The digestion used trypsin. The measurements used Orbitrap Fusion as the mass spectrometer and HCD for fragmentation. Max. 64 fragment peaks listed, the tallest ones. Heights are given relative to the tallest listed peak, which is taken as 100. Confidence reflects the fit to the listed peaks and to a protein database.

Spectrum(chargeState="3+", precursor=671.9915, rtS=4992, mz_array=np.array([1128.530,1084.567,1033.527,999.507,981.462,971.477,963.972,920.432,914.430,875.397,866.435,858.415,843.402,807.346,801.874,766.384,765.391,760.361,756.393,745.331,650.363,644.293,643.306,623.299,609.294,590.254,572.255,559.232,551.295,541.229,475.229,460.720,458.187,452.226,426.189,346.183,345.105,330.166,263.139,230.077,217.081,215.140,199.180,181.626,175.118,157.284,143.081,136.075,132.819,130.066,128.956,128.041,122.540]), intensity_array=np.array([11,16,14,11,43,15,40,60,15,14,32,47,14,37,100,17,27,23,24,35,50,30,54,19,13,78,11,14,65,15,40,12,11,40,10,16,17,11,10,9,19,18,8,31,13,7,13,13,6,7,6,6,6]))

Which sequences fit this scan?
SMGRPDYLLDTDVVYNR
Confidence: 0.99

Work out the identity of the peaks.
136.075 Y immonium; 175.118 y1; 330.166 LDT internal; 452.226 y3; 460.720 b8^2+; 551.295 y4; 650.363 y5; 765.391 y6; 807.346 b7; 866.435 y7; 920.432 b8; 963.972 y16^2+; 981.462 y8

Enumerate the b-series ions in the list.
b7 and b8.

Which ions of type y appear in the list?
y1, y3, y4, y5, y6, y7, y8 and y16.

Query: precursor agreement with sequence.
Referenced to the computed m/z of 671.9948, the error is -4.9 ppm.